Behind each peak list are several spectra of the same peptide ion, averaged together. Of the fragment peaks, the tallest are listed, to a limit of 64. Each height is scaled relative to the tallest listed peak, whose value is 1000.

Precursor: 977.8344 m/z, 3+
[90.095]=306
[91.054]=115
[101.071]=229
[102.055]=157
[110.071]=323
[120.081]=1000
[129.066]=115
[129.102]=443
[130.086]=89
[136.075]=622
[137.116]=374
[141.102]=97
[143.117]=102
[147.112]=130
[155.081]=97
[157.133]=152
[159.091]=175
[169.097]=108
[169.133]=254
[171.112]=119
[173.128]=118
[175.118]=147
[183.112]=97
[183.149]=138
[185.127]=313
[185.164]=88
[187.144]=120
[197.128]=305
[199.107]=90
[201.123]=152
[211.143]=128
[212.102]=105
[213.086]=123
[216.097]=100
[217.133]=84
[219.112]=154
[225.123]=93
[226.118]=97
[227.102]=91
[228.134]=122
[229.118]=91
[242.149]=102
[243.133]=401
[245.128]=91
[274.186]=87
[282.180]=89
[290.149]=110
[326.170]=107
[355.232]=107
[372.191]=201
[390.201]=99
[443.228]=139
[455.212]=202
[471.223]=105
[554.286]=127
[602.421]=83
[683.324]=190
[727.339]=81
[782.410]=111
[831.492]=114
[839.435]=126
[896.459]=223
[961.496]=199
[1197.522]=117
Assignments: {"147.112": "y1", "602.421": "y5", "831.492": "y8", "243.133": "b2", "390.201": "b3", "129.102": "y1-H2O", "130.086": "y1-NH3", "225.123": "b2-H2O", "372.191": "b3-H2O", "443.228": "b4-H2O", "839.435": "b8-NH3", "102.055": "a1", "290.149": "int FAA", "471.223": "int PPFE", "727.339": "int PPFEQQ", "101.071": "immonium Q", "120.081": "immonium F", "159.091": "immonium W"}
Candidates, best first: {"ELFAALNPPFEQQWAKDN(deam)GGDKLTIK": "weak, 45%", "ELFAALN(deam)PPFEQQWAKDNGGDKLTIK": "very weak, 15%"}
Too few site-determining ions to place the modification firmly.

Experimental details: This one is from Escherichia coli. Ion dissociation was performed by HCD.